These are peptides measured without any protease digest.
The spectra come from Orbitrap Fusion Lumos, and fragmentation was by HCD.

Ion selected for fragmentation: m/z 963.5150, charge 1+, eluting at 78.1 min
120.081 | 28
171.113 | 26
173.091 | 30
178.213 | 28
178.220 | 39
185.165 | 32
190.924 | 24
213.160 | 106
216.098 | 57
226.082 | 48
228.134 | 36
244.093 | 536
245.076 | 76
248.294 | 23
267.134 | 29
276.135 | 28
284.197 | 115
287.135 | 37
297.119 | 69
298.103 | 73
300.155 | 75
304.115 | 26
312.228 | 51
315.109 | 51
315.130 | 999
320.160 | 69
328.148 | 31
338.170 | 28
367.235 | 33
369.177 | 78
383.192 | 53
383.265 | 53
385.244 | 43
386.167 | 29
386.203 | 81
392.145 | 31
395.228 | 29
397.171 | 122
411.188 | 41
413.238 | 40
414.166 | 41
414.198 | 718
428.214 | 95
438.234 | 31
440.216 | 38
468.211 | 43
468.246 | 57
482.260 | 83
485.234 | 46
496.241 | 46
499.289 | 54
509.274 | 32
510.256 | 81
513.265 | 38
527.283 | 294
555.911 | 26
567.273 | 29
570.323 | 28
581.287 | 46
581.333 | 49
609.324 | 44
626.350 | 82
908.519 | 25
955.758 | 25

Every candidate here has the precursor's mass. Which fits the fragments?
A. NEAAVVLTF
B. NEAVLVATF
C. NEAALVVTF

Candidate B, NEAVLVATF. Matched b and y ions by option: 5 for A, 7 for B and 4 for C.

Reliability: 0.99
Peaks accounted for:
120.081 → F immonium
171.113 → int. AV
173.091 → int. AT
185.165 → int. VL-CO
213.160 → int. VL
216.098 → a2
244.093 → b2
267.134 → y2
284.197 → int. AVL
287.135 → a3
300.155 → int. EAV
312.228 → int. VLV
315.130 → b3
320.160 → y3-H2O
338.170 → y3
383.265 → int. AVLV
385.244 → int. LVAT
386.203 → a4
397.171 → b4-NH3
413.238 → int. EAVL
414.198 → b4
499.289 → a5
509.274 → b5-H2O
510.256 → b5-NH3
527.283 → b5
609.324 → b6-NH3
626.350 → b6